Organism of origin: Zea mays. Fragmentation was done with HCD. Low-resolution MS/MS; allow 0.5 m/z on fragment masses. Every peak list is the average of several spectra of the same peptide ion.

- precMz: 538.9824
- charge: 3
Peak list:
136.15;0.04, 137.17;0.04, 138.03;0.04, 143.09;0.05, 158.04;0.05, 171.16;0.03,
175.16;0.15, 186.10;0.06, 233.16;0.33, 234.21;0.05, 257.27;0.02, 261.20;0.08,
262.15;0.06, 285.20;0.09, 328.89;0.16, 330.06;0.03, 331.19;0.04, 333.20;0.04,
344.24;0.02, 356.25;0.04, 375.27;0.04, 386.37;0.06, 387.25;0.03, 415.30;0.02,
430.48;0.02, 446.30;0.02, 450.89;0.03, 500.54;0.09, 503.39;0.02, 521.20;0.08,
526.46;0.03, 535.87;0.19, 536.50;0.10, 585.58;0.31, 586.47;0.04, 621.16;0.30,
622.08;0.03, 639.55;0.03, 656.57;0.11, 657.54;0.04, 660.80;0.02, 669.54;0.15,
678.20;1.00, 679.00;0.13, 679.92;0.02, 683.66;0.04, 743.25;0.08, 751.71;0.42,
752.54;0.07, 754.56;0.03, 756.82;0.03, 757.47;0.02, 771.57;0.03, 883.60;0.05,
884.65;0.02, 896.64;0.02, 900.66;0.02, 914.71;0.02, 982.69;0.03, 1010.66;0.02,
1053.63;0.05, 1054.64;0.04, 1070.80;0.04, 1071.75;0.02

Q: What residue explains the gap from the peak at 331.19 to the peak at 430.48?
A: The peaks are 99.29 apart, matching valine (V) with residue mass 99.07.

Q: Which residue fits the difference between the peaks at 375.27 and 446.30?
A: The difference is 71.03, which corresponds to alanine (A), residue mass 71.04.

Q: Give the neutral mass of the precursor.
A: Using (m/z − 1.00728) × 3, the mass is 1613.925 Da.

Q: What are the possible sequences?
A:
1. LFNAVAVEDLIVRR, probability 0.99

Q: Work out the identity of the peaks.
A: 175.16: y1, 331.19: y2, 430.48: y3, 656.57: y5, 328.89: y5++, 771.57: y6, 900.66: y7, 450.89: y7++, 500.54: y8++, 1070.80: y9, 535.87: y9++, 585.58: y10++, 621.16: y11++, 678.20: y12++, 751.71: y13++, 261.20: b2, 375.27: b3, 446.30: b4, 639.55: y5-NH3, 754.56: y6-NH3, 233.16: a2, 657.54: y5 isotope, 1071.75: y9 isotope

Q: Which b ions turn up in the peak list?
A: b2, b3 and b4.

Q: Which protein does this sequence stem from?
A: Thiamine thiazole synthase 2, chloroplastic (THI1-2, Q41739), residues 184 to 197.